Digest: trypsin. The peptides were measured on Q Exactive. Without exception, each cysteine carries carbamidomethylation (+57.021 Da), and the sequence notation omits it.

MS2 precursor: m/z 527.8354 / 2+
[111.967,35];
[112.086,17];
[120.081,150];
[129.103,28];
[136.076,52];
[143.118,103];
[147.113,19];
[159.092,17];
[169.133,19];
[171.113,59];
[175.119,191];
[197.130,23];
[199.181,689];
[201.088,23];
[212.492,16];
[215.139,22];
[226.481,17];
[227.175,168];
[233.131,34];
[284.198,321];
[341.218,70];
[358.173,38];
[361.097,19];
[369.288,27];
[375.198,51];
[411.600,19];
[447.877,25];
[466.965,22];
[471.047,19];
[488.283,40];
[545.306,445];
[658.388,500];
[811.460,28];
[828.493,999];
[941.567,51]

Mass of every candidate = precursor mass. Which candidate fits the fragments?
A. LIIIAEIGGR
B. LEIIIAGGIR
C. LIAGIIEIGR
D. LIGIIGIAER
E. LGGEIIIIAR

Answer: D (LIGIIGIAER).

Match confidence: 0.99
Assigned peaks:
- immonium R-NH3, 112.086
- internal IG-CO, 143.118
- internal IG, 171.113
- y1, 175.119
- a2, 199.181
- internal AE, 201.088
- b2, 227.175
- b3, 284.198
- internal GIIG, 341.218
- y3-NH3, 358.173
- y3, 375.198
- y4, 488.283
- y5, 545.306
- y6, 658.388
- y8-NH3, 811.460
- y8, 828.493
- y9, 941.567